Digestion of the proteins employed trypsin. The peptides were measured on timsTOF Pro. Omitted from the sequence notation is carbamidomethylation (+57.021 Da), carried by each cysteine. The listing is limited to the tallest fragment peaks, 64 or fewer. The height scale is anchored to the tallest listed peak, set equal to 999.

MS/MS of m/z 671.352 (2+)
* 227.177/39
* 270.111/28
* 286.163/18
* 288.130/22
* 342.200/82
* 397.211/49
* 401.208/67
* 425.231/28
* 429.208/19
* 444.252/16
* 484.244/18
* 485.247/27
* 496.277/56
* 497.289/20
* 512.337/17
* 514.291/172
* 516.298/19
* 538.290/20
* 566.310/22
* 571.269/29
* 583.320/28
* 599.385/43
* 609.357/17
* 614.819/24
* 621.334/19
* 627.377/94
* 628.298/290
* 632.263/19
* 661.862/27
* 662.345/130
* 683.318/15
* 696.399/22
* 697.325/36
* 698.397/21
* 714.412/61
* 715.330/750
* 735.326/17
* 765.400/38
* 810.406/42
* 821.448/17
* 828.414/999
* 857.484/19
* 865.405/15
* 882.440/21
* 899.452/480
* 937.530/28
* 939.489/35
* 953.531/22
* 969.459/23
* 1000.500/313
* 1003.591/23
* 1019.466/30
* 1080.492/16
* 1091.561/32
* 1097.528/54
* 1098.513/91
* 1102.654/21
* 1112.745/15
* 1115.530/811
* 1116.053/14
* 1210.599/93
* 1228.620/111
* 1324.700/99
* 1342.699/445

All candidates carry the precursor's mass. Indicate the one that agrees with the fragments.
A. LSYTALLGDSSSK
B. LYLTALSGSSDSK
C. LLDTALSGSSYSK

Option C: LLDTALSGSSYSK. Totals of matched b and y ions: 1 for A, 1 for B and 13 for C.

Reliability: 0.99
Explained peaks: b2+ 227.18, y3+ 397.21, internal LDTA 401.21, y4+ 484.24, b5-H2O+ 496.28, b5+ 514.29, a6+ 599.39, b6+ 627.38, y6+ 628.30, parent-H2O++ 662.35, b7-H2O+ 696.40, y7-H2O+ 697.33, b7+ 714.41, y7+ 715.33, y8-H2O+ 810.41, y8+ 828.41, y9+ 899.45, y10+ 1000.50, y11-H2O+ 1097.53, y11-NH3+ 1098.51, y11+ 1115.53, y12-H2O+ 1210.60, y12+ 1228.62